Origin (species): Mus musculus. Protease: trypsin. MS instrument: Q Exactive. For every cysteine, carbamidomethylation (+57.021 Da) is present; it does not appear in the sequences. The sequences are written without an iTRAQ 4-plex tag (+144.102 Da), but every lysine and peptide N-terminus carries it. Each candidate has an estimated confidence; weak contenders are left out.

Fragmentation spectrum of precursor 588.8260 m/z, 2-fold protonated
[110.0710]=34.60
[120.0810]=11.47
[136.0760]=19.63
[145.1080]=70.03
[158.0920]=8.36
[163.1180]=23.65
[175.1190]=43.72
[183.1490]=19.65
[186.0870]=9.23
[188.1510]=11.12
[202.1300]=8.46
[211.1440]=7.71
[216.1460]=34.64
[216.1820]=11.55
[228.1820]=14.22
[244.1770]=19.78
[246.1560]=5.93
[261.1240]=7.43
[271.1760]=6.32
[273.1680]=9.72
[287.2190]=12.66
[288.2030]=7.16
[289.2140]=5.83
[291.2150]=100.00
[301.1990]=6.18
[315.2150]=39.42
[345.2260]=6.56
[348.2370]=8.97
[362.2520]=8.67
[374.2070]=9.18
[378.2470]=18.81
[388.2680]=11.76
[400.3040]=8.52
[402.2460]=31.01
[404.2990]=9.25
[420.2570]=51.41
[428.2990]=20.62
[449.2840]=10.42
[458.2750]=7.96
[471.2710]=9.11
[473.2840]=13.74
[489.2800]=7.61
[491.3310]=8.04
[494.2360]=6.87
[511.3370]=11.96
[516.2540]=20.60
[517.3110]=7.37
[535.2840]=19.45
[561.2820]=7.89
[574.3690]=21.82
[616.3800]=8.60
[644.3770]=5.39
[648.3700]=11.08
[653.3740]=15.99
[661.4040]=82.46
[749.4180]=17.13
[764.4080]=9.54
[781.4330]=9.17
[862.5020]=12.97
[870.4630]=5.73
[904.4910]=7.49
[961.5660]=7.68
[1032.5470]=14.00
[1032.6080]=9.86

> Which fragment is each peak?
y1 (175.12); y2 (288.20); y5 (661.40); y7 (904.49); b1 (273.17); b3 (516.25); y1-NH3 (158.09); y2-NH3 (271.18); y5-NH3 (644.38); imm. Y (136.08); cleaved tag (145.11)

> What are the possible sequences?
1. QQDPYLLR - 95%

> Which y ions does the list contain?
y1, y2, y5 and y7.

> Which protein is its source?
Transducin beta-like protein 2 (Tbl2, Q9R099), residues 311 to 318.

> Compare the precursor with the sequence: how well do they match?
The calculated m/z equals 588.8283; accordingly, the error equals -3.9 ppm.

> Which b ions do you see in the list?
b1 and b3.